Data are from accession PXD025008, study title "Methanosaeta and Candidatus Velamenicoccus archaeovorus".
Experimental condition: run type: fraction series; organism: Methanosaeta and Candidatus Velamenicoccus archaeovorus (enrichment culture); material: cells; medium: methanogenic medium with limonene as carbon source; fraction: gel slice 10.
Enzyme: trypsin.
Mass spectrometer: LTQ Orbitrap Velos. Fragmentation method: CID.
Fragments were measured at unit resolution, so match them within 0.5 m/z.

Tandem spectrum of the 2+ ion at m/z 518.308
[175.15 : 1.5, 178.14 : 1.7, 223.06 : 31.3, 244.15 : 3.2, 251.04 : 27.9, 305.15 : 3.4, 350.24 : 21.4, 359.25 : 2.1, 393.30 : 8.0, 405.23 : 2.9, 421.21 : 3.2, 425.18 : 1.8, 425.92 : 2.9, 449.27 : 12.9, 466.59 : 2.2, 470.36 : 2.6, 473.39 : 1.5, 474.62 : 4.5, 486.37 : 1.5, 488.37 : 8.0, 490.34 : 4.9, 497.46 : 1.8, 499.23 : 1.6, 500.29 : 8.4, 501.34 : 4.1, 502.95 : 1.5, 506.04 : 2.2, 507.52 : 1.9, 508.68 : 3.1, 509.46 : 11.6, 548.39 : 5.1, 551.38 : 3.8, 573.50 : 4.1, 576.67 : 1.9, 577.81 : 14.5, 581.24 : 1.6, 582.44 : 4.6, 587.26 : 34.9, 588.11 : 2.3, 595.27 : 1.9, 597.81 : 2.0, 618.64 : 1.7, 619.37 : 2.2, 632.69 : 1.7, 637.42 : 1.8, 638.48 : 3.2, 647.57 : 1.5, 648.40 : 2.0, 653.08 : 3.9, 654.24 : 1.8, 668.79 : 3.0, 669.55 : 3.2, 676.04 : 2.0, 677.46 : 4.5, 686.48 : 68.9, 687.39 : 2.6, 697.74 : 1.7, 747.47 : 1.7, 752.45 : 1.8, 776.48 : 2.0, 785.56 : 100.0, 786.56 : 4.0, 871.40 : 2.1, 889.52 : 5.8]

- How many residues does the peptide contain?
  Residues: 9.

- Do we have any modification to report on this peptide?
  No modifications to list.

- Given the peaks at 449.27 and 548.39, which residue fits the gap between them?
  The observed gap, 99.12, agrees with the residue mass of valine (V), 99.07.

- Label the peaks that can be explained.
  223.06: a2+ | 251.04: b2+ | 350.24: b3+ | 359.25: y3+ | 393.30: y7++ | 449.27: b4+ | 470.36: y4-H2O+ | 488.37: y4+ | 509.46: p-H2O++ | 548.39: b5+ | 587.26: y5+ | 588.11: y5+ iso1 | 669.55: y6-NH3+ | 677.46: b6+ | 686.48: y6+ | 687.39: y6+ iso1 | 776.48: b7+ | 785.56: y7+ | 786.56: y7+ iso1 | 889.52: b8+

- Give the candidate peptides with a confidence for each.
  SYVVVEVLK (99%)